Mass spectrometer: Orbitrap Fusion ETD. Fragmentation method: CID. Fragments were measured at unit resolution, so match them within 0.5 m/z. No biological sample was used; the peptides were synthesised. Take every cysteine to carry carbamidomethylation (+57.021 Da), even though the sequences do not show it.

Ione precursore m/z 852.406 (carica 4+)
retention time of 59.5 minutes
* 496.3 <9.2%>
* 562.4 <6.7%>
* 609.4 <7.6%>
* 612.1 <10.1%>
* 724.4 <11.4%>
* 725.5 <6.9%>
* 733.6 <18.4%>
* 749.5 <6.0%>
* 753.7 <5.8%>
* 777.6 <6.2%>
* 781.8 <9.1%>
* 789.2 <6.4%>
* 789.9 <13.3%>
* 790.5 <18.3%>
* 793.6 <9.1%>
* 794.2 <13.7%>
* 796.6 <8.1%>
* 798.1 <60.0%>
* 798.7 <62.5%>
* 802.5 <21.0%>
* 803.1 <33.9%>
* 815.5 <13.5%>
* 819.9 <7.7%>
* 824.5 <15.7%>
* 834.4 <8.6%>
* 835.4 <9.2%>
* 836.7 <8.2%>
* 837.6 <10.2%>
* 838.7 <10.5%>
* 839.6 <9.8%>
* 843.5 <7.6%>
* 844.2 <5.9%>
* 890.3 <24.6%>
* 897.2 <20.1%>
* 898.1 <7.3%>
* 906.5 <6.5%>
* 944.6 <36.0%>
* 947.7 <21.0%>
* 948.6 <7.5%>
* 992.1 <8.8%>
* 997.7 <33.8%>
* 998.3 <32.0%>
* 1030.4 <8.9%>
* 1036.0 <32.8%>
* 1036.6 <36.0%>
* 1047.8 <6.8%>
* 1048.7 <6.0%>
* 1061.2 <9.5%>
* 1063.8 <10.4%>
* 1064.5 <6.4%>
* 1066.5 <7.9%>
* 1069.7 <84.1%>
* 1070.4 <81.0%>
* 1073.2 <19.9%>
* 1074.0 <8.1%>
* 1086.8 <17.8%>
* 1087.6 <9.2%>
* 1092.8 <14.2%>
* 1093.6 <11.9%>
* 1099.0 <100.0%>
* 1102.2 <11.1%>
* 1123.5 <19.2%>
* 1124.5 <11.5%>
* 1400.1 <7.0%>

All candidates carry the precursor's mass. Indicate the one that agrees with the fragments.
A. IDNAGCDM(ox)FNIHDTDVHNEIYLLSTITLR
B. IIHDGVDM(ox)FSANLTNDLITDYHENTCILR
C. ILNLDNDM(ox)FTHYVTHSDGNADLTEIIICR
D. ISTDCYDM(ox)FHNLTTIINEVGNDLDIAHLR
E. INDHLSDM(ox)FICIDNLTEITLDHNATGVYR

ISTDCYDM(ox)FHNLTTIINEVGNDLDIAHLR, choice D. Matching b and y ions: 8 for A, 5 for B, 8 for C, 21 for D and 0 for E.

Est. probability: 99%
Annotation: 496.3 -> y_4, 562.4 -> y_10^2+, 609.4 -> y_5, 612.1 -> y_11^2+, 724.4 -> y_6, 725.5 -> y_6 13C, 733.6 -> y_13^2+, 753.7 -> y_20^3+, 789.9 -> y_14^2+, 837.6 -> y_7, 897.2 -> y_16^2+, 944.6 -> y_24^3+, 947.7 -> y_17^2+, 997.7 -> y_25^3+, 1036.0 -> y_26^3+, 1061.2 -> y_19^2+, 1066.5 -> y_9, 1069.7 -> y_27^3+, 1123.5 -> y_10, 1124.5 -> y_10 13C